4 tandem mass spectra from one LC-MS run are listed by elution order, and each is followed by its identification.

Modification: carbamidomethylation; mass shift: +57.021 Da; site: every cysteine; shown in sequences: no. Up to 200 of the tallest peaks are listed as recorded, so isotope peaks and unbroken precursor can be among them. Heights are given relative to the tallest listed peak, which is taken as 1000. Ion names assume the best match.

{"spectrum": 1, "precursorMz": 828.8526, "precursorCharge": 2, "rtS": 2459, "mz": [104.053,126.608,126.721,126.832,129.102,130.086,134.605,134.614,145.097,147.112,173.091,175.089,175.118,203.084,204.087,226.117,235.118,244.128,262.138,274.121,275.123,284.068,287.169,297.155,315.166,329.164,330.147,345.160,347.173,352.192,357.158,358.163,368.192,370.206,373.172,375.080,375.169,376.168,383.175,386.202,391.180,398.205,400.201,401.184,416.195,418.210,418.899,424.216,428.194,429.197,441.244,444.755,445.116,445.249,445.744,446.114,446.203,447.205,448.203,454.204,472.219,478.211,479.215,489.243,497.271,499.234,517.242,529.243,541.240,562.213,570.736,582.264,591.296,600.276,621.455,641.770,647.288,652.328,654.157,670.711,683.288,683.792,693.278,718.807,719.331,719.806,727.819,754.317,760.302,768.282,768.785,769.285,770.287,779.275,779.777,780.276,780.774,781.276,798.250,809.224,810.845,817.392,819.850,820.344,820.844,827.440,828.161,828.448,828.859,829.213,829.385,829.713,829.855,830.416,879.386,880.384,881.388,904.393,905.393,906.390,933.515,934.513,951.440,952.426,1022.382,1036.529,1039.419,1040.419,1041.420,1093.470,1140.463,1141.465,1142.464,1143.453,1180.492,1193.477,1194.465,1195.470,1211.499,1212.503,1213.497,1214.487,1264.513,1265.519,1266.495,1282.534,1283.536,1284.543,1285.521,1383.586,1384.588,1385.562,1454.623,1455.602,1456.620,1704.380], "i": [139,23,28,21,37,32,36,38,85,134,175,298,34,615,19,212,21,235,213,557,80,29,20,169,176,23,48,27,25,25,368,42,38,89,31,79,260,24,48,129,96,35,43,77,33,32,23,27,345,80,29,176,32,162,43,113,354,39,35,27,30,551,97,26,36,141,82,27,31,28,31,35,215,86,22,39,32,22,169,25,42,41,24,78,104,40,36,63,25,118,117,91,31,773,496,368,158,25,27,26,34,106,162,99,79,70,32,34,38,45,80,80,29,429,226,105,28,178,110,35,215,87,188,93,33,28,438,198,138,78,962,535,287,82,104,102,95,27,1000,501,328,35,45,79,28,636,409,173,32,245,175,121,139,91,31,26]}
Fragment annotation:
- 147.112: y1
- 262.138: y2
- 391.180: y3
- 478.211: y4
- 591.296: y5
- 879.386: y7
- 1039.419: y8
- 1140.463: y9
- 570.736: y9²⁺
- 1211.499: y10
- 1282.534: y11
- 641.770: y11²⁺
- 1383.586: y12
- 1454.623: y13
- 727.819: y13²⁺
- 203.084: b2
- 274.121: b3
- 375.169: b4
- 446.203: b5
- 517.242: b6
- 129.102: y1-H2O
- 130.086: y1-NH3
- 244.128: y2-H2O
- 373.172: y3-H2O
- 1022.382: y8-NH3
- 1193.477: y10-H2O
- 1194.465: y10-NH3
- 1264.513: y11-H2O
- 1265.519: y11-NH3
- 683.288: y12-H2O²⁺
- 718.807: y13-H2O²⁺
- 357.158: b4-H2O
- 428.194: b5-H2O
- 499.234: b6-H2O
- 600.276: b7-H2O
- 760.302: b8-H2O
- 175.089: a2
- 347.173: a4
- 418.210: a5
- 819.850: precursor-H2O²⁺
- 145.097: int AT-CO
- 173.091: int AT
- 315.166: int AATA
- 562.213: int CCQL
- 104.053: immonium M
- 204.087: b2+i
- 275.123: b3+i
- 358.163: b4-H2O+i
- 429.197: b5-H2O+i
- 447.205: b5+i
- 479.215: y4+i
- 683.792: y12-H2O²⁺+i
- 880.384: y7+i
- 881.388: y7+2i
- 1040.419: y8+i
- 1041.420: y8+2i
- 1141.465: y9+i
- 1142.464: y9+2i
- 1195.470: y10-NH3+i
- 1212.503: y10+i
- 1213.497: y10+2i
- 1283.536: y11+i
- 1284.543: y11+2i
- 1384.588: y12+i
Peptide candidates:
  MAATAATCCQLSEDK (almost certain, 99%)
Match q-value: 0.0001
Order not shown by the fragments: M1-A2, C9-Q10

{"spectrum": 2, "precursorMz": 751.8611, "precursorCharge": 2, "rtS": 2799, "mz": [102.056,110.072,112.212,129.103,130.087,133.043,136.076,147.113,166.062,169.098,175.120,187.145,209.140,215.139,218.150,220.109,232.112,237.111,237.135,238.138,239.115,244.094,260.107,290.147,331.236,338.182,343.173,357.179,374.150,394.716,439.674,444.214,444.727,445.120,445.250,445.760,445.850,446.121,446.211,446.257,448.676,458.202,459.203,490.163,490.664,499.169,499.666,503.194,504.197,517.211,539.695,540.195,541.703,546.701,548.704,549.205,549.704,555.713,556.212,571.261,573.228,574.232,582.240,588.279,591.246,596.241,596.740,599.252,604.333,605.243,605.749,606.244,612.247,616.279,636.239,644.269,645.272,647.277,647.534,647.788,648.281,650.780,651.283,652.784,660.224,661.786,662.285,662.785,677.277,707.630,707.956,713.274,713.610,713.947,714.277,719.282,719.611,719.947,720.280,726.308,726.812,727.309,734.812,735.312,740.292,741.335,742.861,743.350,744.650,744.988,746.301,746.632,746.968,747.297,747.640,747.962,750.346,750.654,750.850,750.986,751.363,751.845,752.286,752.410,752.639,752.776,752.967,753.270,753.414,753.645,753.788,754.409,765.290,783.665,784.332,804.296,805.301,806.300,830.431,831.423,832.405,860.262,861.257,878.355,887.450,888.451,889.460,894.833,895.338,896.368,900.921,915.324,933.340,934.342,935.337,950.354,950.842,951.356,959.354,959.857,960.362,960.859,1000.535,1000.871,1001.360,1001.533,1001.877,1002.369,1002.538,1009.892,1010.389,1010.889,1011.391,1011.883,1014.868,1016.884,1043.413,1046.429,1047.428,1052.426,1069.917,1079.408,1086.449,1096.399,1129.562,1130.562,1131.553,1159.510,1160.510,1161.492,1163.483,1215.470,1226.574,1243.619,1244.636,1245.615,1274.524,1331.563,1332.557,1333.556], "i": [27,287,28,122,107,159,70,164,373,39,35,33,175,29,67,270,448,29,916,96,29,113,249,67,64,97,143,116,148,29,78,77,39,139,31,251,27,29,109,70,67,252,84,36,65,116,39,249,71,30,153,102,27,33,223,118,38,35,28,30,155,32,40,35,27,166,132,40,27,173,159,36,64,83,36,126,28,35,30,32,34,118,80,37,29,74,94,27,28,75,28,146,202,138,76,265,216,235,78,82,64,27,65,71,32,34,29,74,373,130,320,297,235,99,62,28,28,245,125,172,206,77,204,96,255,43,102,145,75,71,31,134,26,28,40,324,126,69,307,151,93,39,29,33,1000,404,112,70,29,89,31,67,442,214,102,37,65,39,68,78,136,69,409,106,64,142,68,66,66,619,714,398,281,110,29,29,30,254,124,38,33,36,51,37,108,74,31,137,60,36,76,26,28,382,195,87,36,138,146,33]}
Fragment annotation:
- 147.113: y1
- 604.333: y6
- 830.431: y8
- 887.450: y9
- 1000.535: y10
- 1243.619: y12
- 260.107: b2
- 374.150: b3
- 503.194: b4
- 616.279: b5
- 129.103: y1-H2O
- 130.087: y1-NH3
- 599.252: b5-NH3
- 133.043: a1
- 232.112: a2
- 742.861: precursor-H2O²⁺
- 743.350: precursor-NH3²⁺
- 357.179: int NEL
- 102.056: immonium E
- 504.197: b4+i
- 888.451: y9+i
- 889.460: y9+2i
- 1001.533: y10+i
- 1002.538: y10+2i
Peptide candidates:
  CVNELGPEASEAVK (highly likely, 90%)
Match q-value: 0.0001
Order not shown by the fragments: C1-V2, P7-E8, A9-V13

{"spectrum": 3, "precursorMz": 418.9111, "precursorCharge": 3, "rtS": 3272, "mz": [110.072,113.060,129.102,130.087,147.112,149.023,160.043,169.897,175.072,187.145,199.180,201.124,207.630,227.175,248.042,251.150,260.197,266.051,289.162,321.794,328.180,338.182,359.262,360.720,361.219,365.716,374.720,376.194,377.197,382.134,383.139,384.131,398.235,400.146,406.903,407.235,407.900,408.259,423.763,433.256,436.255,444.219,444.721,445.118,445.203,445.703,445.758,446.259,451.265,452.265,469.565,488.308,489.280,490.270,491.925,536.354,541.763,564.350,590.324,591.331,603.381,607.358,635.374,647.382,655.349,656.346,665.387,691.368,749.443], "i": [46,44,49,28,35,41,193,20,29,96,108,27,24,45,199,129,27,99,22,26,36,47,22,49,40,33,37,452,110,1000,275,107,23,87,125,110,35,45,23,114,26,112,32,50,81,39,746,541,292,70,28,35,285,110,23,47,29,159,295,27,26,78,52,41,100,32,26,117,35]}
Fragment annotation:
- 289.162: y2
- 376.194: y3
- 489.280: y4
- 590.324: y5
- 691.368: y6
- 251.150: b2
- 338.182: b3
- 451.265: b4
- 564.350: b5
- 433.256: b4-H2O
- 647.382: b6-H2O
- 374.720: b7-H2O²⁺
- 536.354: a5
- 110.072: immonium H
- 377.197: y3+i
- 452.265: b4+i
- 591.331: y5+i
Peptide candidates:
  HLSLLTTLSNR (almost certain, 99%)
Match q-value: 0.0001
Order not shown by the fragments: H1-L2, N10-R11

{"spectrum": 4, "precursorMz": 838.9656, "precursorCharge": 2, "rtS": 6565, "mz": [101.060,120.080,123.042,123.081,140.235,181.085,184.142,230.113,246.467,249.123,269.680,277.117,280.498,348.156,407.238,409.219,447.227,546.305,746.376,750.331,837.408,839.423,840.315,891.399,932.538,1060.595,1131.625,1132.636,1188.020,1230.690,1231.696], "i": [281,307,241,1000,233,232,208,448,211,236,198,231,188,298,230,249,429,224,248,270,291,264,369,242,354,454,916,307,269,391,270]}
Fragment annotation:
- 932.538: y10
- 1060.595: y12
- 1131.625: y13
- 1230.690: y14
- 277.117: b2
- 348.156: b3
- 447.227: b4
- 249.123: a2
- 120.080: immonium F
- 1132.636: y13+i
- 1231.696: y14+i
Peptide candidates:
  EFAVVAGAAGASVSVTLK (highly likely, 90%)
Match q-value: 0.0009
Order not shown by the fragments: E1-F2, G7-A8, A9-K18

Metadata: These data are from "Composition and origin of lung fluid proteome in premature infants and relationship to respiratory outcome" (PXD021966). The sample was prepared from Homo sapiens. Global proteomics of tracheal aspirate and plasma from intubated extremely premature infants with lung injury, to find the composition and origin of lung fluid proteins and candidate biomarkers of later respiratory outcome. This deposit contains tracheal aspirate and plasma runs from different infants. Recorded for this sample: material: tracheal aspirate; clinical group: intubated premature infant with lung injury. The protease here was trypsin. Note that the data were acquired on Q Exactive with HCD fragmentation.